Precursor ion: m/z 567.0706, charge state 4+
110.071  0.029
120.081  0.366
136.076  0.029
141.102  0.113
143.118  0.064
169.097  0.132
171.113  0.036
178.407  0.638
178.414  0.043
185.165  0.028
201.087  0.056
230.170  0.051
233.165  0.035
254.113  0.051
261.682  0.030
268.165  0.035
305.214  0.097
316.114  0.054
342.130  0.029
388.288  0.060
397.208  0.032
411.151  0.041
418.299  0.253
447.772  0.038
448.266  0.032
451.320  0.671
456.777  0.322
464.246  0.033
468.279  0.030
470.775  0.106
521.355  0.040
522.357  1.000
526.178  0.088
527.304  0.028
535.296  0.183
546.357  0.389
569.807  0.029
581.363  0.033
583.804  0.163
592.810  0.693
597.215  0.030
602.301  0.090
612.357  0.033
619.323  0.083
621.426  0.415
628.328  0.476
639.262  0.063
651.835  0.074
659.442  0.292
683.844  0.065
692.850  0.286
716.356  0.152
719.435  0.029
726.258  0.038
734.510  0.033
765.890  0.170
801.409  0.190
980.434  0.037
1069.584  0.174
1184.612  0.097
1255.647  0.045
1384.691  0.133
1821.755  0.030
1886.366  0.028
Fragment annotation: 120.081 -> F immonium, 143.118 -> internal VA-CO, 171.113 -> internal VA, 201.087 -> internal AE, 261.682 -> y2(2+), 305.214 -> whole tag, 316.114 -> internal EDA, 342.130 -> internal PED, 411.151 -> internal D[-18.0106]SPE, 418.299 -> b1, 451.320 -> y1, 522.357 -> y2, 546.357 -> b2, 621.426 -> y3, 659.442 -> b3, 734.510 -> y4, 1069.584 -> b7, 1184.612 -> b8, 1255.647 -> b9, 1384.691 -> b10
Sequence: [+304.2071]-LQLD[-18.0106]SPEDAEFIVAK[+304.2071]
Probability correct: 0.45
Close rivals: [+304.2071]-LQLDS[-18.0106]PEDAEFIVAK[+304.2071] (0.35)
Source protein: 26S proteasome non-ATPase regulatory subunit 3 (PSMD3, O43242)
Position in protein: 426-440
Organism: Homo sapiens

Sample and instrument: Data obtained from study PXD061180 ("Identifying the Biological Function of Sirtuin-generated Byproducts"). Species of origin: Homo sapiens. Experimental condition: strain: HCT116; material: cell lysate; extract: soluble fraction after 48-58 °C heat gradient; multiplexed treatments: water control, O-acetyl-ADP-ribose, ADP-ribose, nicotinamide, NAD, AMP (1 mM each). Digestion protease: trypsin. Mass spectrometer Orbitrap Fusion Lumos, fragmentation HCD.